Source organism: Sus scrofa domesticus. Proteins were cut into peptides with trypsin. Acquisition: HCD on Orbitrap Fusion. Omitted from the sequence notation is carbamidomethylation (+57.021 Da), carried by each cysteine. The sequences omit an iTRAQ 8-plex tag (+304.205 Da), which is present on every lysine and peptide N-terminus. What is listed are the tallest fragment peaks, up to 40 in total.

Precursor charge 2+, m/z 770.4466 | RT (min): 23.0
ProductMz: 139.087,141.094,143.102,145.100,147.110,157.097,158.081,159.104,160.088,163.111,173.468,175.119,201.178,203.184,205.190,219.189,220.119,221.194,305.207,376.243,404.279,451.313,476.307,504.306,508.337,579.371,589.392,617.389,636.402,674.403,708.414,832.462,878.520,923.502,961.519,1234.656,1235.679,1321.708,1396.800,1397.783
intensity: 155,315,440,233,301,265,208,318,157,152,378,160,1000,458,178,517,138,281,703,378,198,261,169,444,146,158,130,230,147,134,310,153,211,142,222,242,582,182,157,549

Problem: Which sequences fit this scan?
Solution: AQLGGTEAGK
Assignment confidence: high

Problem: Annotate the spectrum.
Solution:
  504.31 b2
  376.24 b1
  708.41 y4
  451.31 y1
  617.39 b3
  961.52 b7
  476.31 a2
  579.37 y3
  832.46 b6
  508.34 y2
  923.50 y7
  674.40 b4
  589.39 a3

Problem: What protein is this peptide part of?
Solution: Heat shock protein beta-1 (HSPB1, Q5S1U1), residues 191 to 200; number of other genes with the same peptide: 6.

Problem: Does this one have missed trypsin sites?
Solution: Missed sites: 0.